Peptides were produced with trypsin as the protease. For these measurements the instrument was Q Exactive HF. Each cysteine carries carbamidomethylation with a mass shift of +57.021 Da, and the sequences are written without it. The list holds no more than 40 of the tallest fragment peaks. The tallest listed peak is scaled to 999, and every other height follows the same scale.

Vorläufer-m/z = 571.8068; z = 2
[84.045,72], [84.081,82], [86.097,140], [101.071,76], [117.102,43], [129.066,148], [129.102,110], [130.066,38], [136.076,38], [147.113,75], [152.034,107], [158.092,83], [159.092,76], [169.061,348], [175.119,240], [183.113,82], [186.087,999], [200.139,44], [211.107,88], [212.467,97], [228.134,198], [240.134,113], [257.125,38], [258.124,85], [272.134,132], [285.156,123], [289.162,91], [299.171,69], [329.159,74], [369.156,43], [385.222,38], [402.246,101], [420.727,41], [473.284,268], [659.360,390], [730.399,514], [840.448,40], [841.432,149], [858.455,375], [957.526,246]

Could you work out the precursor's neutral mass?
Taking the proton mass 1.00728 off the m/z and then multiplying by 2 gives 1141.599 Da.

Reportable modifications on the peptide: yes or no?
No, nothing to report.

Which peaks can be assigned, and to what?
y1+	175.119
y2+	289.162
y3+	402.246
y4+	473.284
y5+	659.360
y6+	730.399
y7+	858.455
y8+	957.526
b2+	186.087
b3+	285.156
y2-NH3+	272.134
y3-NH3+	385.222
y7-NH3+	841.432
b2-NH3+	169.061
a2+	158.092
internal QV-CO	200.139
internal QV	228.134
internal AW	258.124
internal VQA	299.171
internal AWA	329.159
Imm-Q-NH3	84.045
Imm-L/I	86.097
Imm-Q	101.071
Imm-W	159.092

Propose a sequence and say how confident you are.
GQVQAWALNR
Confidence: 0.99

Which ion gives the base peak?
m/z 186.087 represents b2+, namely the first 2 residues (GQ), charge 1+.

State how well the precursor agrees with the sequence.
The deviation from the calculated m/z of 571.8069 is -0.2 ppm.

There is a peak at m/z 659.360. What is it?
m/z 659.360, ion y5+, the last 5 residues (WALNR), charge 1+.